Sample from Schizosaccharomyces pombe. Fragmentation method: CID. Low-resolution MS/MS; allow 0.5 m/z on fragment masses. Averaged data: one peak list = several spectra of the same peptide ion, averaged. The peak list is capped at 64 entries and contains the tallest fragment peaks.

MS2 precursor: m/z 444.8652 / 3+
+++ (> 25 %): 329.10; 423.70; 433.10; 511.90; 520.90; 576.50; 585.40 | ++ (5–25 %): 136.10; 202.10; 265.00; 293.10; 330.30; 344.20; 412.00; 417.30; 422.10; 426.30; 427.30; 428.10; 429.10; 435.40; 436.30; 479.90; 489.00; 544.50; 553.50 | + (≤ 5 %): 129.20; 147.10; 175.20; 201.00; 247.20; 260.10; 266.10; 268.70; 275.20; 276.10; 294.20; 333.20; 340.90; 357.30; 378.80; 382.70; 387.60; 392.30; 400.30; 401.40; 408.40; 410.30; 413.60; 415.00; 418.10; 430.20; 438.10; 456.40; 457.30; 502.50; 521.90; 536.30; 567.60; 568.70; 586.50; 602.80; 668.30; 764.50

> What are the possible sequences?
YEEM[+15.9949]VENM[+15.9949]KK (confidence 99%)

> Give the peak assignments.
520.90,y8 2+
511.90,y8-H2O 2+
585.40,y9 2+
576.50,y9-H2O 2+
265.00,a2
293.10,b2
147.10,y1
536.30,y4
382.70,y6 2+
668.30,b5

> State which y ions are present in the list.
y1, y4, y6, y8 and y9.